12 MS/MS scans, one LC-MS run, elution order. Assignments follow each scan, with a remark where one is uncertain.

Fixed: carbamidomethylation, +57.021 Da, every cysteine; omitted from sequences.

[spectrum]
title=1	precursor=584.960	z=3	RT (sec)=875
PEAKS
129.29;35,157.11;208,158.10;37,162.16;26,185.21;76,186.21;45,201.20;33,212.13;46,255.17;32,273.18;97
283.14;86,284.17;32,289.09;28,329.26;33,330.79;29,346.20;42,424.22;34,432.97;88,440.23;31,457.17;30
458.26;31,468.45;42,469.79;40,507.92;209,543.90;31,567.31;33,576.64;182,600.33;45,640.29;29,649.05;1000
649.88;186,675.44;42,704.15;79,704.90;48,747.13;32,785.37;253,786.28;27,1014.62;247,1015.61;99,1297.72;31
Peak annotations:
289.09  y3 +RGG
675.44  y7
1014.62  y11
507.92  y11²⁺
649.05  y15²⁺
432.97  y15³⁺
185.21  b2 +AL
329.26  b4 +SG
457.17  b5 +Q
440.23  b5-NH3
157.11  a2
785.37  y18²⁺ or y8-H2O
1015.61  y11 isotope
Putative peptide: ALSGQPGGAPGGKGEAERGG
Match confidence: 90%
Explained intensity: 62%
Residues the ladder does not order: A1-L2, S3-G4, P6-A9, P10-K13, G14-E17, R18-G20

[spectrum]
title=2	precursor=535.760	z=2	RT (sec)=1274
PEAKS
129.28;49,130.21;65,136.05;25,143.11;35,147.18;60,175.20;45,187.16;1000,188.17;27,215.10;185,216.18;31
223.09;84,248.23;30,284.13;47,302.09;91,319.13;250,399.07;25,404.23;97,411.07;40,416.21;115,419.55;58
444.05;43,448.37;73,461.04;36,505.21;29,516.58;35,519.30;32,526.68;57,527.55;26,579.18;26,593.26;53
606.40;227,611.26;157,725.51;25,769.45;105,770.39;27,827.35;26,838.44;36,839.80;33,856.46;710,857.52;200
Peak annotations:
175.20  y1 +R
404.23  y3 +TQ
519.30  y4 +D
606.40  y5 +S
769.45  y6 +Y
856.46  y7 +S
215.10  b2 +TL
302.09  b3 +S
838.44  y7-H2O
284.13  b3-H2O
187.16  a2
136.05  Imm-Y
770.39  y6 isotope
857.52  y7 isotope
Putative peptide: TLSYSDTQR
Match confidence: 99%
Explained intensity: 66%
Residues the ladder does not order: T1-L2, T7-Q8

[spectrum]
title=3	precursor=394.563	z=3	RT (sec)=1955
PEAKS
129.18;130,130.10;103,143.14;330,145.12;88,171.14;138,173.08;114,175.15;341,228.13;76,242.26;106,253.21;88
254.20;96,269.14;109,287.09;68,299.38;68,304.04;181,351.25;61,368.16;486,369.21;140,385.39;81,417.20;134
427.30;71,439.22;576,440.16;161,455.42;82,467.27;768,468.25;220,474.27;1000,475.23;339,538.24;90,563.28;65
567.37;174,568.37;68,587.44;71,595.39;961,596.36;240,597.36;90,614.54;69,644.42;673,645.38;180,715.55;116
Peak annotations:
175.15  y1 +R
304.04  y2 +E
417.20  y3 +L
474.27  y4 +G
587.44  y5 +L
644.42  y6 +G
715.55  y7 +A
254.20  b2 +RP
368.16  b3 +N
467.27  b4 +V
538.24  b5 +A
595.39  b6 +G
287.09  y2-NH3
351.25  b3-NH3
129.18  a1
369.21  b3 isotope
468.25  b4 isotope
475.23  y4 isotope
596.36  b6 isotope
645.38  y6 isotope
Putative peptide: RPNVAGLGLER
Match confidence: 99%
Explained intensity: 70%
Residues the ladder does not order: R1-P2

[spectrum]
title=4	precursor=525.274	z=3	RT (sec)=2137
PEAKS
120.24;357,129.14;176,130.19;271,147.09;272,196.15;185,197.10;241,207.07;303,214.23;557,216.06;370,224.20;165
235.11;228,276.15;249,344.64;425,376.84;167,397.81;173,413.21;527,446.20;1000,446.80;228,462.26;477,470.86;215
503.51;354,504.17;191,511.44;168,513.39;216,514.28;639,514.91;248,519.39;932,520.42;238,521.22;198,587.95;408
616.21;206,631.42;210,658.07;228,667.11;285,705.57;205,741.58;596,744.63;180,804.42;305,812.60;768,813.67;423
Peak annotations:
276.15  y2 +TR
413.21  y3 +H
741.58  y6 +SQI
812.60  y7 +A
470.86  y8²⁺ +Q
514.28  y9²⁺ +S
587.95  y10²⁺ +F
631.42  y11²⁺ +S
667.11  y12²⁺ +A
397.81  y7-H2O²⁺
658.07  y12-H2O²⁺
224.20  b2-H2O
214.23  a2
519.39  precursor-H2O³⁺
120.24  Imm-F
813.67  y7 isotope
Putative peptide: QLASFSQASQIHTR
Match confidence: 99%
Explained intensity: 50%
Residues the ladder does not order: Q1-L2, S9-I11, T13-R14

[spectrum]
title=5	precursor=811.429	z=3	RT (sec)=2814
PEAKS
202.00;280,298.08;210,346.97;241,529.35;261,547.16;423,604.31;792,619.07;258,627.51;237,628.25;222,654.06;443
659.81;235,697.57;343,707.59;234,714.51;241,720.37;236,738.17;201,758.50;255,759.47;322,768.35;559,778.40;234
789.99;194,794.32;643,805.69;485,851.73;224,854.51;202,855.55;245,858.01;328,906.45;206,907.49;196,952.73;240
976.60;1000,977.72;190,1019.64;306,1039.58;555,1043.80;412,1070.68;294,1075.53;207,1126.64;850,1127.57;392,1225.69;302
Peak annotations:
529.35  y5
1039.58  y11
1126.64  y12 +S
1225.69  y13 +V
858.01  y18²⁺
1043.80  y22²⁺
1070.68  b12
604.31  b13²⁺ +H
654.06  b14²⁺ +V
697.57  b15²⁺ +S
952.73  b21²⁺
805.69  precursor-H2O³⁺
1127.57  y12 isotope
Putative peptide: MSGASGKVPAAIHVSPEAVGGGPISR
Match confidence: 90%
Explained intensity: 42%
Residues the ladder does not order: M1-A4, S5-V8, P9-I12, P16-G21, G22-R26

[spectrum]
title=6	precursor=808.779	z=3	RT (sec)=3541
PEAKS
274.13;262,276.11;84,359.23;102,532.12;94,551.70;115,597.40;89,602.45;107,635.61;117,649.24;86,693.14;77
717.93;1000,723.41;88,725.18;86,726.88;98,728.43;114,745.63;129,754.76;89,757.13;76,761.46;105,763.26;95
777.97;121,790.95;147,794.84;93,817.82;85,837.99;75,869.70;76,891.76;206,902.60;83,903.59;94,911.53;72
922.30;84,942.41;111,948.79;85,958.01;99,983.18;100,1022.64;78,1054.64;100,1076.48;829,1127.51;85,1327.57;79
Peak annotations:
1127.51  y11
948.79  y18²⁺
649.24  b12²⁺
726.88  b14²⁺ +PG
597.40  y5-H2O
728.43  b7-NH3
274.13  y2 or b3
551.70  b10²⁺ or b16³⁺
717.93  y20³⁺ or b21³⁺
1076.48  y20²⁺ or b21²⁺
Putative peptide: ASDVRDTSLRVPPGVTGTIVEVR
Match confidence: 90%
Explained intensity: 48%
Residues the ladder does not order: A1-R5, D6-P12, P13-G14, V15-R23

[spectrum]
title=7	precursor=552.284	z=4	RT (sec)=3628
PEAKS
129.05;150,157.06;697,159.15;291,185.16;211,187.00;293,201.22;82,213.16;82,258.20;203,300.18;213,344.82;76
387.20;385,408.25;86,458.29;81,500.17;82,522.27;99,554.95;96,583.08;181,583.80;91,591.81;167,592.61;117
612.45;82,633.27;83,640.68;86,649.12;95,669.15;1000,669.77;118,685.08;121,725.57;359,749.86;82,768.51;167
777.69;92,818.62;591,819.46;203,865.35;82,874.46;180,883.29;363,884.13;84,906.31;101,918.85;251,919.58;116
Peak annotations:
408.25  y7²⁺
591.81  y10²⁺ +HDD
640.68  y11²⁺ +P
669.15  y12²⁺ +G
725.57  y13²⁺ +I
818.62  y14²⁺ +W
883.29  y15²⁺ +E
918.85  y16²⁺ +A
185.16  b2 +AL
300.18  b3 +D
258.20  y2-NH3
157.06  a2
159.15  Imm-W
Putative peptide: ALDAAEWIGPHDDEKLGLQK
Match confidence: 99%
Explained intensity: 57%
Residues the ladder does not order: A1-L2, H11-D13, E14-K20

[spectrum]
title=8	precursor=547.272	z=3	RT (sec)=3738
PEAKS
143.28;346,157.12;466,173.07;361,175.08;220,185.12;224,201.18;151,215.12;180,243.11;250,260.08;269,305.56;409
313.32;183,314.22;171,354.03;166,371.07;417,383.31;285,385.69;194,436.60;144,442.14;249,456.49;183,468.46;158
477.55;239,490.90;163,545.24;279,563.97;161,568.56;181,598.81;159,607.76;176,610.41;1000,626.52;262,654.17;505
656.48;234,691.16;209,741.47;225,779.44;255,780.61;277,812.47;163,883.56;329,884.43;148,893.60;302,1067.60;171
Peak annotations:
175.08  y1 +R
383.31  y3 +HA
626.52  y5 +GW
741.47  y6 +D
812.47  y7 +A
883.56  y8 +A
1067.60  y10 +LA
598.81  y11²⁺ +E
185.12  b2 +AL
157.12  a2 or y1-H2O
884.43  y8 isotope
Putative peptide: ALMQELAAADGWHAR
Match confidence: 99%
Explained intensity: 25%
Residues the ladder does not order: A1-L2, M3-Q4, L6-A7, G11-W12, H13-A14

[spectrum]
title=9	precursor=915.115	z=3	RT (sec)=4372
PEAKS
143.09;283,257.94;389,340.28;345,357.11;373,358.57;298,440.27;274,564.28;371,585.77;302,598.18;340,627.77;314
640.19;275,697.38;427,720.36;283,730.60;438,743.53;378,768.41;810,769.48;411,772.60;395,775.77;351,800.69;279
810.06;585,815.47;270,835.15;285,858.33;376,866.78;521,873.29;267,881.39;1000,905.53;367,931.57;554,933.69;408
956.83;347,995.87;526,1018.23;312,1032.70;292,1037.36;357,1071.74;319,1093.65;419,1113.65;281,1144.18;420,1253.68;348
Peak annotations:
440.27  y4
697.38  y7 +AGE
768.41  y8 +A
881.39  y9 +L
743.53  y15²⁺
956.83  y20²⁺
257.94  b2 +CP
357.11  b3 +V
931.57  b8
775.77  b15²⁺
810.06  b16-H2O²⁺
769.48  y8 isotope
Putative peptide: CPVTTLCVGQAASM(+15.99)GSLLLAAGEAGHR
Match confidence: 90%
Explained intensity: 38%
Residues the ladder does not order: C1-P2, T4-C7, G9-A12, S13-G15, S16-L18, A21-E23, A24-R27

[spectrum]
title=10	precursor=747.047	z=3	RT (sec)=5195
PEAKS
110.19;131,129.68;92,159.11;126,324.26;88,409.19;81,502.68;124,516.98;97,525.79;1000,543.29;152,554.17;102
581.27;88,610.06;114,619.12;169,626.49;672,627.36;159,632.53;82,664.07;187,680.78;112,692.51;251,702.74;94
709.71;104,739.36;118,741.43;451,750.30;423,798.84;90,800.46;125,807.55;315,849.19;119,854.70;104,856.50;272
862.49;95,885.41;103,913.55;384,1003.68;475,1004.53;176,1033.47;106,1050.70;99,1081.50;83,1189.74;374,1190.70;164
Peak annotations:
626.49  y6
856.50  y8 +DD
1003.68  y9 +F
1189.74  y10 +W
664.07  y11²⁺ +H
849.19  y15²⁺
543.29  b5
800.46  b8 +LSG
913.55  b9 +L
1050.70  b10 +H
525.79  b10²⁺
619.12  b11²⁺ +W
692.51  b12²⁺ +F
750.30  b13²⁺ +D
807.55  b14²⁺ +D
516.98  b10-H2O²⁺
610.06  b11-H2O²⁺
1033.47  b19²⁺ or b10-NH3
110.19  Imm-H
159.11  Imm-W
627.36  y6 isotope
1004.53  y9 isotope
1190.70  y10 isotope
Putative peptide: DRGVDLSGLHWFDDPVALAR
Match confidence: 90%
Explained intensity: 75%
Residues the ladder does not order: D1-D5, L6-G8, P15-R20

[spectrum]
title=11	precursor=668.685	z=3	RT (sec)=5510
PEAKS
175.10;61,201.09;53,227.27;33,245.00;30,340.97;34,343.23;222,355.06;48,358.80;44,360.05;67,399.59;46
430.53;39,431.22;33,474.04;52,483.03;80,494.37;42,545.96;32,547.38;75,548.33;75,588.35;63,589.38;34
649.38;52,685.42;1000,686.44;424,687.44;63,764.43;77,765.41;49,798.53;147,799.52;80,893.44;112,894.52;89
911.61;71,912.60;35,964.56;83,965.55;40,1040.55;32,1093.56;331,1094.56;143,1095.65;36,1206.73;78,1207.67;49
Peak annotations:
175.10  y1 +R
588.35  y4 +NWL
685.42  y5 +P
343.23  y5²⁺
798.53  y6 +L
911.61  y7 +L
1040.55  y8 +E
649.38  b5
764.43  b6 +D
893.44  b7 +E
964.56  b8 +A
483.03  b8²⁺
1093.56  b9 +E
1206.73  b10 +L
686.44  y5 isotope
765.41  b6 isotope
799.52  y6 isotope
912.60  y7 isotope
965.55  b8 isotope
1094.56  b9 isotope
1207.67  b10 isotope
Putative peptide: RMFITDEAELLPNWLR
Match confidence: 99%
Explained intensity: 78%
Residues the ladder does not order: R1-T5, N13-L15

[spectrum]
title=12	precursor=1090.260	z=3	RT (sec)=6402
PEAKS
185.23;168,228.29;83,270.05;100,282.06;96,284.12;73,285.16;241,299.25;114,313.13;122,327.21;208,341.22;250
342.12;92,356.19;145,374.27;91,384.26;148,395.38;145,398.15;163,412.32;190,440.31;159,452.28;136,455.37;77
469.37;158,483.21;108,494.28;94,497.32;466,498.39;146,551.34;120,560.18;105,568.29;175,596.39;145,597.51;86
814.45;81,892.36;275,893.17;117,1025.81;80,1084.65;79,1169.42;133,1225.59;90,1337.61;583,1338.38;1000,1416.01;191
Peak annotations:
374.27  y4
560.18  y6 +AD
1025.81  y21²⁺
1337.61  y27²⁺
284.12  b3 +IVA
341.22  b4 +G
440.31  b5 +V
497.32  b6 +G
596.39  b7 +V
299.25  y3-H2O
356.19  y4-H2O
185.23  a2
412.32  a5
469.37  a6
498.39  b6 isotope
Putative peptide: IVAGVGVPQLTALMEAVEAAHGADVPVIADGGIK
Match confidence: 60%

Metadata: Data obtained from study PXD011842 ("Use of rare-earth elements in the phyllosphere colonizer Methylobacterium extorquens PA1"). Source organism: Methylorubrum extorquens PA1. Cells lysed in 8 M urea by sonication, reduced with TCEP, alkylated with iodoacetamide, trypsin-digested, C18-desalted; nanoLC on a 50 cm EASY-Spray C18 column, Orbitrap Fusion DDA top-speed with HCD and ion-trap MS2. The sample: strain: PA1; material: bacterial cells. Protease for the digest: trypsin. Instrument = Orbitrap Fusion; fragmentation = HCD. Fragment m/z values are accurate only to about 0.5.